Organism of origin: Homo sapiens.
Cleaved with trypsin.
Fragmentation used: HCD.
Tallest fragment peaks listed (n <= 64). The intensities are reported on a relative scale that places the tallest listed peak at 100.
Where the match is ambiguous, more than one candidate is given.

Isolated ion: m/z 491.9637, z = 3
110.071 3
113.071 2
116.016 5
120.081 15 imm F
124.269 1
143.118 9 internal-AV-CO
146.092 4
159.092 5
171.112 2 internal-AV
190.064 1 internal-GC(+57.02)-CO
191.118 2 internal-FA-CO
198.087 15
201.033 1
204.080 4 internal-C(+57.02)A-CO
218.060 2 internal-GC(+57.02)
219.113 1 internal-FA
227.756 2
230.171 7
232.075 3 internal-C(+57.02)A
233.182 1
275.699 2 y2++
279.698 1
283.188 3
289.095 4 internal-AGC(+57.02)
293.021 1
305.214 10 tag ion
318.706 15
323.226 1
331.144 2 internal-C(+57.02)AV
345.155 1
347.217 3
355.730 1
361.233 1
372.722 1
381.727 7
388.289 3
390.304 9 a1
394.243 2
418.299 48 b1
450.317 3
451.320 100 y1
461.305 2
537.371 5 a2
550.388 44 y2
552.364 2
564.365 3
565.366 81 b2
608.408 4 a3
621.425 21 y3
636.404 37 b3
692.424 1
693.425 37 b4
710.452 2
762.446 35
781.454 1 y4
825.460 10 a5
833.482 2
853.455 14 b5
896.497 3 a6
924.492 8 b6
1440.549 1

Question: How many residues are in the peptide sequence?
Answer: The peptide is 8 residues long.

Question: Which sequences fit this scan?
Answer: (+304.21)-LFAGC(+57.02)AVK(+304.21), probability 99%

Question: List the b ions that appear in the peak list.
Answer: b1, b2, b3, b4, b5 and b6.